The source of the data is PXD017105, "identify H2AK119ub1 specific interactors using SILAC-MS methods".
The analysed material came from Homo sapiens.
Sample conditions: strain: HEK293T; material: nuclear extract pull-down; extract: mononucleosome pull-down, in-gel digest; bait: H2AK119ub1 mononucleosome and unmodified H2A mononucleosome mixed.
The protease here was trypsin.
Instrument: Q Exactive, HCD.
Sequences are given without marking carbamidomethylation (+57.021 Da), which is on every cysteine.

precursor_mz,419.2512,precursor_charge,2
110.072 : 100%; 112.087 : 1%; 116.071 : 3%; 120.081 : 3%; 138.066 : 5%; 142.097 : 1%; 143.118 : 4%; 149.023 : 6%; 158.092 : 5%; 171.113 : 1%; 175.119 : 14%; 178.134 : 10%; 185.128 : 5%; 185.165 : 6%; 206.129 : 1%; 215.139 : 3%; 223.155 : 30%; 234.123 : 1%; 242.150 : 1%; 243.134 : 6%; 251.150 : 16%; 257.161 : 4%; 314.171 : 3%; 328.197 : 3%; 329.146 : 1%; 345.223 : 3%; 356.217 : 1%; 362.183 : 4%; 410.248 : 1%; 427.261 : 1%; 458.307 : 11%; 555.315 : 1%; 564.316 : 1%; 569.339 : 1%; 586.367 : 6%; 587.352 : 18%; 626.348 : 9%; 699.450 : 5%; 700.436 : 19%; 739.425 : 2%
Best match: HLQ[+0.9840]LAVR
Confidence: 99%
Mods: deamidation on Q3 | Molecular formula: C37H64N12O10 | Explained intensity: 79% | Protein match: Histone H2A type 2-B (H2AC21, Q8IUE6) | Location: 83-89 | Protein's organism: Homo sapiens | Measured neutral mass: 836.488 Da | Order not shown by the fragments: none
Fragment assignments: 110.072 [H immonium], 223.155 [a2], 700.436 [y6], 587.352 [y5], 251.150 [b2], 175.119 [y1], 458.307 [y4], 243.134 [int LQ[+0.9840]], 185.128 [int LA], 158.092 [y1-NH3], 362.183 [b3-H2O], 143.118 [int AV-CO], 257.161 [y2-NH3], 328.197 [y3-NH3], 314.171 [int Q[+0.9840]LA], 345.223 [y3], 215.139 [int LQ[+0.9840]-CO], 356.217 [int LQ[+0.9840]L], 171.113 [int AV], 564.316 [b5], 112.087 [R-NH3 immonium], 410.248 [p-H2O++]